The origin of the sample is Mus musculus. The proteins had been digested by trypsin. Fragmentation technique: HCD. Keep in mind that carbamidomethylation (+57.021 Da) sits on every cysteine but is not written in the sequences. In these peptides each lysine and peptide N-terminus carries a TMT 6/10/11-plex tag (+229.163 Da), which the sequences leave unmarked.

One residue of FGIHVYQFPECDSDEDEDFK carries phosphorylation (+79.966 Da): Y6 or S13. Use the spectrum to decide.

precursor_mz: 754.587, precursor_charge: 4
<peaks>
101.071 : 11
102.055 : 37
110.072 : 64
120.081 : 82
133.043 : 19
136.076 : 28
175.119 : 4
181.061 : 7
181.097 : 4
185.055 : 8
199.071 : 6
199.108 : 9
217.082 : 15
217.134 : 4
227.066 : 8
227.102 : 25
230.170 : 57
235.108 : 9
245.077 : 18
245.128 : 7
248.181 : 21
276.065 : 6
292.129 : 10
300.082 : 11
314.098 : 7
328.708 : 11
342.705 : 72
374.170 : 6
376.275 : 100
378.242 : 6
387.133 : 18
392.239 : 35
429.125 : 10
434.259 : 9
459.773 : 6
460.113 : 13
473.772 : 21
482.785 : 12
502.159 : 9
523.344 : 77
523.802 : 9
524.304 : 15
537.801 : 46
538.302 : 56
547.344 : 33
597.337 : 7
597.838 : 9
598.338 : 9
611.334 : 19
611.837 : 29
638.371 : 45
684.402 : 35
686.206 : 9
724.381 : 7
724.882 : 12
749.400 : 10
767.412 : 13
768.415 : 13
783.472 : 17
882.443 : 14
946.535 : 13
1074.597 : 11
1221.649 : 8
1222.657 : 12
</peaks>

The ion evidence from b6^2+ at 473.772, b7^2+ at 537.801 and b8^2+ at 611.334 matches a modified S13 and not a modification on Y6. Position of the modification: S13. Written out: FGIHVYQFPECDS[Phospho]DEDEDFK.

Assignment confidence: 99%
Assignments: 101.07 [Q immonium], 102.06 [E immonium], 110.07 [H immonium], 120.08 [F immonium], 133.04 [C(cam) immonium], 136.08 [Y immonium], 199.11 [internal-PE-CO], 217.08 [internal-DE-CO], 217.13 [internal-FP-CO], 227.07 [internal-DE-H2O], 227.10 [internal-PE], 230.17 [intact tag], 245.08 [internal-DE], 245.13 [internal-FP], 276.07 [internal-CD], 292.13 [internal-YQ], 342.71 [b4^2+], 374.17 [internal-FPE], 376.28 [y1], 387.13 [internal-PEC], 392.24 [b5^2+], 434.26 [b2], 473.77 [b6^2+], 502.16 [internal-PECD], 523.34 [y2], 537.80 [b7^2+], 538.30 [b7^2+ M+1], 547.34 [b3], 611.33 [b8^2+], 611.84 [b8^2+ M+1], 638.37 [y3], 684.40 [b4], 724.38 [b10^2+], 724.88 [b10^2+ M+1], 749.40 [y4-H2O], 767.41 [y4], 783.47 [b5], 882.44 [y5], 946.54 [b6], 1074.60 [b7]